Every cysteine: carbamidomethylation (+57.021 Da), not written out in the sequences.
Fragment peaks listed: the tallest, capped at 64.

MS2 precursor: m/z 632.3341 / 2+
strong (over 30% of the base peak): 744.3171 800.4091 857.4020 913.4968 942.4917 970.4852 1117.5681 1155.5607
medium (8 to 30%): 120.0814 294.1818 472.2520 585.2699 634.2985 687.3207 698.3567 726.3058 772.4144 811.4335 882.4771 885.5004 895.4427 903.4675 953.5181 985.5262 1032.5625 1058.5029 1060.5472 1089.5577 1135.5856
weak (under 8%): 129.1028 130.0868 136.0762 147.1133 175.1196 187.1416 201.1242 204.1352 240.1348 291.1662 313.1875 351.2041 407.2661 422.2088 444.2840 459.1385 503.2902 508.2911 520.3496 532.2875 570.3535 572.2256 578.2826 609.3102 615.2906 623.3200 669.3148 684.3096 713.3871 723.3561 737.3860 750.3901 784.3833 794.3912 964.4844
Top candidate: ERDVEDILFK
ID confidence: 90%
Mods: none
Molecular formula: C56H90N14O19
Error: +2.4 ppm
Explained intensity: 36%
Observed mass: 1262.654 Da
What each peak is: {"147.11": "y1", "294.18": "y2", "407.27": "y3", "520.35": "y4", "744.32": "b6", "857.40": "b7", "970.49": "b8", "129.10": "y1-H2O", "130.09": "y1-NH3", "726.31": "b6-H2O", "942.49": "a8", "120.08": "F immonium"}

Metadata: Organisms in this study: Homo sapiens and Toxoplasma gondii RH. Recorded for this sample: strain: RH AP2XII-1 mAID / AP2XI-2 mAID; material: infected human foreskin fibroblast cells; genotype: AP2XII-1 and AP2XI-2 conditional double knockdown (auxin-inducible degron); treatment: indole-3-acetic acid (AP2 depletion); time: 48 h; medium: DMEM with 10% fetal bovine serum. Digestion protease: trypsin. Data acquired on Q Exactive HF.